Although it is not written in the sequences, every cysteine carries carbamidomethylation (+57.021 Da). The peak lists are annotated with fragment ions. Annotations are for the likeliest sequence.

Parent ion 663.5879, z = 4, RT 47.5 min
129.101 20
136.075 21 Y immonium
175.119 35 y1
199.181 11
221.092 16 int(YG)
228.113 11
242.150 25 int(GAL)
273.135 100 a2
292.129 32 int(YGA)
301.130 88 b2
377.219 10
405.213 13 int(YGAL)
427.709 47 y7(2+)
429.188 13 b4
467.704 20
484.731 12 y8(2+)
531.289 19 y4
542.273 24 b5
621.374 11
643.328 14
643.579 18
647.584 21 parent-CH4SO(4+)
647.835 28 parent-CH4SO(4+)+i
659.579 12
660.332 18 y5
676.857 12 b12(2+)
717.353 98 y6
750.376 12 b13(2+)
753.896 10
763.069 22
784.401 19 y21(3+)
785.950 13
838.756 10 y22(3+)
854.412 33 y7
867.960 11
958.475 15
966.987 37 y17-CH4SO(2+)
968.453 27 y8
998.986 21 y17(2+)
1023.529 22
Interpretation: HYGALIGLNREQM(+15.99)ALNHGEEQVR (firm, 99%)
Monoisotopic mass: 2650.3034 Da
Protein's organism: Homo sapiens
Residues whose order the peaks leave open: G3-A4, G7-Q12, A14-L15, E20-V22

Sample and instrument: Organism(s): Homo sapiens. Experimental condition: clinical group: histologically normal; time: fetal; material: liver; extract: basic reversed-phase peptide fractionation; method: basic reversed-phase fractionation, LTQ Orbitrap Elite; fraction: 32. Proteolysis: trypsin. How were the ions fragmented? By HCD.